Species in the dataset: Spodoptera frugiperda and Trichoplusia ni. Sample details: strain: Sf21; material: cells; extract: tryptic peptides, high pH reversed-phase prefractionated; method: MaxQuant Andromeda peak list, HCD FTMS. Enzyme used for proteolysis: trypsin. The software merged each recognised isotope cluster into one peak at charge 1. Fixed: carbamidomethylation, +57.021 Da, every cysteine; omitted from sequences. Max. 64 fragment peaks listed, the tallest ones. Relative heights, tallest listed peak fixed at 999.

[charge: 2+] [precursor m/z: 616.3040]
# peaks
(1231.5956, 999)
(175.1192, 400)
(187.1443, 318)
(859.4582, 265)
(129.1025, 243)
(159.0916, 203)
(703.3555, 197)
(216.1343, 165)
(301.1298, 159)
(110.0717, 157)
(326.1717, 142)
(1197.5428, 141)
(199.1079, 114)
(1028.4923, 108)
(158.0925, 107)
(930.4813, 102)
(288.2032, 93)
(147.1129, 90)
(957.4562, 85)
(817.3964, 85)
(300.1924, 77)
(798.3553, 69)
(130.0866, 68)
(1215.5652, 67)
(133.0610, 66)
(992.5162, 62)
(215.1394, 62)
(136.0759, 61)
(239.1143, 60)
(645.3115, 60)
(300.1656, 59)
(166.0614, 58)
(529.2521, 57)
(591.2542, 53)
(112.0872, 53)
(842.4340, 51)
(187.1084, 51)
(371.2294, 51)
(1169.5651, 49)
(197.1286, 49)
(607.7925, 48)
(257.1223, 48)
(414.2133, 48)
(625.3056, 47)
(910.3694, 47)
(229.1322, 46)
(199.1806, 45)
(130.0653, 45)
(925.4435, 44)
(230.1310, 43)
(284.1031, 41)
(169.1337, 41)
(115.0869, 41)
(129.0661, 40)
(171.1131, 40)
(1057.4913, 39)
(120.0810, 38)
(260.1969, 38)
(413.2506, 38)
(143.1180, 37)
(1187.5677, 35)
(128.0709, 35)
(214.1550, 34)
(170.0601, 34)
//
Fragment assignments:
m/z 175.1192: y1 +R
m/z 703.3555: y6
m/z 859.4582: y7 +R
m/z 529.2521: b4
m/z 1057.4913: b9
m/z 158.0925: y1-NH3
m/z 842.4340: y7-NH3
m/z 957.4562: y8-NH3
m/z 1028.4923: y9-NH3
m/z 230.1310: a2
m/z 607.7925: precursor-NH3 2+
m/z 1231.5956: precursor
m/z 112.0872: immonium R-NH3
m/z 159.0916: immonium W
Best candidate: WADRPCLGTR - 90%
Mods: only the fixed ones; Formula: C52H82N18O15S; Mass error: +0.5 ppm; Explained intensity: 42%; Bonds covered: 3 of 9; Precursor neutral mass: 1230.593 Da; Order not shown by the fragments: W1-D3, P5-T9